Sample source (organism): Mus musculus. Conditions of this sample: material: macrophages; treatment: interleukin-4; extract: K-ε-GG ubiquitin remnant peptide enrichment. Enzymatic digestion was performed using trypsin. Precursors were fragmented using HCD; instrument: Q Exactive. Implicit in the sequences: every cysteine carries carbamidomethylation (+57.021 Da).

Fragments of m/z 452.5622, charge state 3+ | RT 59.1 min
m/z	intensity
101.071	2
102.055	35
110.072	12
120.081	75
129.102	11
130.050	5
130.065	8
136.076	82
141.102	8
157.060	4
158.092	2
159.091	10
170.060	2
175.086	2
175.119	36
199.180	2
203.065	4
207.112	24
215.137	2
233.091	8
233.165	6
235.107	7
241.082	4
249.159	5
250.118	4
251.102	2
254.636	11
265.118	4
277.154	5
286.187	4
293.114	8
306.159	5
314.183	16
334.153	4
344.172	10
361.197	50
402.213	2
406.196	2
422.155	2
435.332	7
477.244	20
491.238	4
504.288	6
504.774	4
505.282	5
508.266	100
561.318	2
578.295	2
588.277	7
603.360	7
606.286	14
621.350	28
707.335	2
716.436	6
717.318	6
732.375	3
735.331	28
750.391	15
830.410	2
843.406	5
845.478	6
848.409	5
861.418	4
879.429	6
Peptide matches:
1) K(+114.04)AYEELFWR: 99%
Modified residues: a diglycine remnant of ubiquitin on K1
Formula: C64H90N16O17
Error: -1.6 ppm
Bond coverage: 7 of 8
Precursor neutral mass: 1354.665 Da
Identified fragments:
  102.055 E immonium
  120.081 F immonium
  136.076 Y immonium
  158.092 y1-NH3+
  159.091 W immonium
  175.119 y1+
  207.112 internal AY-CO
  235.107 internal AY
  254.636 y3++
  265.118 internal YE-CO
  286.187 a2+
  293.114 internal YE
  306.159 internal FW-CO
  314.183 b2+
  334.153 internal FW
  344.172 y2-NH3+
  361.197 y2+
  422.155 internal YEE
  477.244 b3+
  491.238 y3-NH3+
  508.266 y3+
  578.295 a4+
  588.277 b4-H2O+
  606.286 b4+
  621.350 y4+
  707.335 a5+
  717.318 b5-H2O+
  732.375 y5-H2O+
  735.331 b5+
  750.391 y5+
  830.410 b6-H2O+
  848.409 b6+
  861.418 y6-H2O+
  879.429 y6+